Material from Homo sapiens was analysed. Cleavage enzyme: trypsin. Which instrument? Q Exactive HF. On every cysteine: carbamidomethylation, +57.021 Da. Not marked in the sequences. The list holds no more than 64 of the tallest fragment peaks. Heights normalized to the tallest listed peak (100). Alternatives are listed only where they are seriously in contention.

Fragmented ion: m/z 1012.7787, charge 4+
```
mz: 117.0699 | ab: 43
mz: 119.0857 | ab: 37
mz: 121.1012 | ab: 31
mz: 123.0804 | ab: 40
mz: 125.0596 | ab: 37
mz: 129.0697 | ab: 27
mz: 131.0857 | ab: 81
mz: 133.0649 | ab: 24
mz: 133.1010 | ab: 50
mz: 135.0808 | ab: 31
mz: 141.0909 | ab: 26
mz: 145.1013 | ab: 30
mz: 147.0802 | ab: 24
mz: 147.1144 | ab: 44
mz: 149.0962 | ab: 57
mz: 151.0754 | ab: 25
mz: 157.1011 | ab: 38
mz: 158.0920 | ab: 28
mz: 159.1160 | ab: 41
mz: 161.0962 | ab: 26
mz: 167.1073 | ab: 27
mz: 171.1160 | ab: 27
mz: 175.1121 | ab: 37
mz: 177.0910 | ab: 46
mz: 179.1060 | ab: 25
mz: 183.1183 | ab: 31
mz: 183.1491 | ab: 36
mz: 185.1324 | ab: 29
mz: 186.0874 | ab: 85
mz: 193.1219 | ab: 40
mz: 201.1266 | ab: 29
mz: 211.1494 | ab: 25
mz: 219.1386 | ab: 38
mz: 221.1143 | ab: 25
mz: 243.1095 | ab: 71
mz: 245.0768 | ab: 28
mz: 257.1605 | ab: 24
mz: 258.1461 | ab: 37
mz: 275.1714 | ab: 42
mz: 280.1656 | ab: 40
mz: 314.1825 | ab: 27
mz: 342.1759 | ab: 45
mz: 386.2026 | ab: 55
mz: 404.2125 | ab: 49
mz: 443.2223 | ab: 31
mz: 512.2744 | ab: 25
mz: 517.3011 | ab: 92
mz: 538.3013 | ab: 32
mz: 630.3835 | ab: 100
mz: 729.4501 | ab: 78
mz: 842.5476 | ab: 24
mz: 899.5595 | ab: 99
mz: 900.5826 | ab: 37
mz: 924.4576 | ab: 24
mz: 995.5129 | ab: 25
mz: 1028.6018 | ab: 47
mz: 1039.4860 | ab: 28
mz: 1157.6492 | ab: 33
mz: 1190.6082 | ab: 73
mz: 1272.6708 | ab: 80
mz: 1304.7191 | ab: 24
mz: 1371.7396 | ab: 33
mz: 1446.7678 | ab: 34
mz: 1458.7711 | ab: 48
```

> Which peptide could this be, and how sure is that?
NAGVTIQDTLNTLDGLLHLM(+15.99)DQPLSVDEEGLVLLEQK, secure

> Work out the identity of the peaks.
y1 (147.1144); a2 (158.0920); b2 (186.0874); b3 (243.1095); int. DE (245.0768); y2-H2O (257.1605); y2-NH3 (258.1461); y2 (275.1714); a4 (314.1825); b4 (342.1759); y3-H2O (386.2026); y3 (404.2125); b5 (443.2223); int. PLSVD (512.2744); y4 (517.3011); b6-H2O (538.3013); y5 (630.3835); y6 (729.4501); y7 (842.5476); y8 (899.5595); b10-H2O (995.5129); y9 (1028.6018); y10 (1157.6492); b22++ (1190.6082); y11 (1272.6708); y12 (1371.7396); y13 (1458.7711)

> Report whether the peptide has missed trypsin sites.
None were missed.

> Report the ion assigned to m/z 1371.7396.
For m/z 1371.7396, the assignment is y12: the last 12 residues (VDEEGLVLLEQK), charge 1+.

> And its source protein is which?
Laminin subunit gamma-2 (LAMC2, Q13753), residues 1090 to 1126.